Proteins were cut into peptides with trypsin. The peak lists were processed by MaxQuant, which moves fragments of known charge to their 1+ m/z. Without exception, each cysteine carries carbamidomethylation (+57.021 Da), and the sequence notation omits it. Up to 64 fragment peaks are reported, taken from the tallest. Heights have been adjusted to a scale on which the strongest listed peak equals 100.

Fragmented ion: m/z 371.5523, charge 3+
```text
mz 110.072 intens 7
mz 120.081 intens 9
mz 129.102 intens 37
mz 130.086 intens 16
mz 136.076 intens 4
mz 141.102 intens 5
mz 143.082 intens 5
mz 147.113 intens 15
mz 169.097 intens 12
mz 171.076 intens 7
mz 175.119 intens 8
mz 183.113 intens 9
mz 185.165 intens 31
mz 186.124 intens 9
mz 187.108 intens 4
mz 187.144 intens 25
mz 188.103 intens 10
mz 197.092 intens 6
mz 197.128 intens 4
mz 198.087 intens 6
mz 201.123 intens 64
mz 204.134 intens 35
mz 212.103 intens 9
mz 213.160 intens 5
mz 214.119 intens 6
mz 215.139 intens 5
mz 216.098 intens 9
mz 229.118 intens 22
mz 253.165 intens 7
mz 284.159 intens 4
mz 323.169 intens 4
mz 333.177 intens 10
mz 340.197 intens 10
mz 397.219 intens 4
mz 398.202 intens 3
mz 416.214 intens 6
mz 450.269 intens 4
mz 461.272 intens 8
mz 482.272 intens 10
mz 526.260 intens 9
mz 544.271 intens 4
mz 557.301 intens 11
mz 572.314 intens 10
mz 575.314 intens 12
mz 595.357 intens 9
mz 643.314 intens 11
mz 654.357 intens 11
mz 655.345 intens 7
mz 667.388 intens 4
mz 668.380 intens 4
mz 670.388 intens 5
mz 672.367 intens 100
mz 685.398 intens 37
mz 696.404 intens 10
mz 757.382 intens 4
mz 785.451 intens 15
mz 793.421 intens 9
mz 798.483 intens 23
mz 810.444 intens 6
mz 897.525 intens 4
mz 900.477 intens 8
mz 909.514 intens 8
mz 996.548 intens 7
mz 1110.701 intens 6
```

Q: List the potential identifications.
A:
1. VNTLIRPDGK [0.99]

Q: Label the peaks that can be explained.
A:
y1: 147.113
y2: 204.134
y4: 416.214
y5: 572.314
y6: 685.398
y7: 798.483
y8^2: 450.269
b2: 214.119
b8: 909.514
y1-18: 129.102
y1-17: 130.086
y2-17: 187.108
y4-18: 398.202
y6-18: 667.388
y9-17: 996.548
b2-17: 197.092
a2: 186.124
internal IRPD: 482.272

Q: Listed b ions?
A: b2 and b8.